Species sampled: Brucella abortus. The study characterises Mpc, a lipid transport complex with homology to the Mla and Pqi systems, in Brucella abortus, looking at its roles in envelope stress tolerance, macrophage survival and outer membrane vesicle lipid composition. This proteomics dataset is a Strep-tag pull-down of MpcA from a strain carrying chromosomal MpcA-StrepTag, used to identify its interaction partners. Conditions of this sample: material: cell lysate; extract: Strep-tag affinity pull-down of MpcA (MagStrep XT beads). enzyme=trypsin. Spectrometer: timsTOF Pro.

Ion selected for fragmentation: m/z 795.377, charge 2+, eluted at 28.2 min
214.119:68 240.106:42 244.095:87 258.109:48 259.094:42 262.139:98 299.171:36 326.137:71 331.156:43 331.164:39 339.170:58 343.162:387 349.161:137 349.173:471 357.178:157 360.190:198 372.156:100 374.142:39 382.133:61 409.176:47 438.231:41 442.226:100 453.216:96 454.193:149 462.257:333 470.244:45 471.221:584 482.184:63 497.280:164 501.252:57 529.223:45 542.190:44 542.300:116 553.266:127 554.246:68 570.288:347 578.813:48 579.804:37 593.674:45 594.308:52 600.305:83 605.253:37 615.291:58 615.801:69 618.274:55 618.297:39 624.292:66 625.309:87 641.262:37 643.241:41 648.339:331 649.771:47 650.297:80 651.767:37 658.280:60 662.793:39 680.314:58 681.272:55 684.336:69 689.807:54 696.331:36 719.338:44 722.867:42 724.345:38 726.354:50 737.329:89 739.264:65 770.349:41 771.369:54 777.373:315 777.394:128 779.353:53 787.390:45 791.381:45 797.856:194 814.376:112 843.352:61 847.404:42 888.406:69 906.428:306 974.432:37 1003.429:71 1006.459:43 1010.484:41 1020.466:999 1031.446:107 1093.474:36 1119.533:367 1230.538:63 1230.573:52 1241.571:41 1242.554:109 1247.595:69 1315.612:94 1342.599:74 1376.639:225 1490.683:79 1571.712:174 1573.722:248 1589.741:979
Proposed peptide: VNEQVNEEWISDK
Probability correct: 99%
Chemical formula: C68H104N18O26
Calculated mass: 1588.7369 Da
Matched intensity: 62%
Backbone bonds with an ion: 11 of 12
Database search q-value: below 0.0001
Organism: Brucella abortus
Observed mass: 1588.739 Da
Order not shown by the fragments: D12-K13
Interpreted peaks: 214.12 b2 | 244.10 int NE | 258.11 int EQ | 259.09 int EE | 262.14 y2 | 326.14 b3-NH3 | 331.16 y3-H2O | 343.16 b3 | 349.17 y3 | 357.18 int EQV | 372.16 int NEQ | 453.22 b4-H2O | 454.19 b4-NH3 | 462.26 y4 | 471.22 b4 | 553.27 b5-NH3 | 570.29 b5 | 615.29 y10-H2O 2+ | 624.29 y10 2+ | 648.34 y5 | 680.31 y11-NH3 2+ | 684.34 b6 | 737.33 y12-NH3 2+ | 777.37 y6 | 888.41 y7-H2O | 906.43 y7 | 1003.43 y8-NH3 | 1020.47 y8 | 1119.53 y9 | 1230.57 y10-NH3 | 1241.57 b10 | 1247.60 y10 | 1376.64 y11 | 1490.68 y12 | 1589.74 prec